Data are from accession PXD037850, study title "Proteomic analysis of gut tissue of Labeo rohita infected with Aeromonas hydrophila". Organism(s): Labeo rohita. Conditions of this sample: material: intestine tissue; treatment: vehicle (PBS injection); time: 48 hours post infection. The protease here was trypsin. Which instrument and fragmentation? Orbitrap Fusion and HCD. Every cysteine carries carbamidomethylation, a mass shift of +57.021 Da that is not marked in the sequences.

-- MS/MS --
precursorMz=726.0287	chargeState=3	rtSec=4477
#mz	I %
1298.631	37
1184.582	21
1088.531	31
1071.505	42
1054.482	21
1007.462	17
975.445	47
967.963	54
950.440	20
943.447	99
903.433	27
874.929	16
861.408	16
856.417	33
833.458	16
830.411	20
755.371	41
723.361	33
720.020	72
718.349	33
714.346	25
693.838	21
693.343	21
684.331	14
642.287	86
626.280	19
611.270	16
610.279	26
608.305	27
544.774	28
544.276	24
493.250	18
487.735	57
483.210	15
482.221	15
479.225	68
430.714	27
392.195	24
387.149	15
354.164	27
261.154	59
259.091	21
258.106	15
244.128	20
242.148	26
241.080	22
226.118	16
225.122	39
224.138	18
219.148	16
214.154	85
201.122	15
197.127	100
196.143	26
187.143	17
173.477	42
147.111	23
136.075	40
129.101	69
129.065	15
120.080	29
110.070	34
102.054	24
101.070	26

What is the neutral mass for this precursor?
From (m/z − 1.00728) × 3 we get 2175.064 Da.

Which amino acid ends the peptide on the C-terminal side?
That is lysine (K).

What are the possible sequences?
QLEEQIHNLQSTLYSMNK
Est. probability: 99%

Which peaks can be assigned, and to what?
147.111  y1+
261.154  y2+
392.195  y3+
479.225  y4+
642.287  y5+
755.371  y6+
856.417  y7+
943.447  y8+
1071.505  y9+
1184.582  y10+
1298.631  y11+
718.349  y12++
903.433  y15++
967.963  y16++
242.148  b2+
129.101  y1-H2O+
244.128  y2-NH3+
1054.482  y9-NH3+
830.411  y14-NH3++
224.138  b2-H2O+
225.122  b2-NH3+
354.164  b3-NH3+
482.221  b4-H2O+
483.210  b4-NH3+
610.279  b5-H2O+
723.361  b6-H2O+
861.408  b7-NH3+
430.714  b7-H2O++
975.445  b8-NH3+
487.735  b8-H2O++
1088.531  b9-NH3+
544.276  b9-H2O++
544.774  b9-NH3++
608.305  b10-H2O++
101.070  a1+
214.154  a2+
720.020  prec-H2O+++
241.080  internal EE-H2O
258.106  internal EQ
259.091  internal EE
387.149  internal EEQ
493.250  internal QIHN
102.054  immonium E
110.070  immonium H
136.075  immonium Y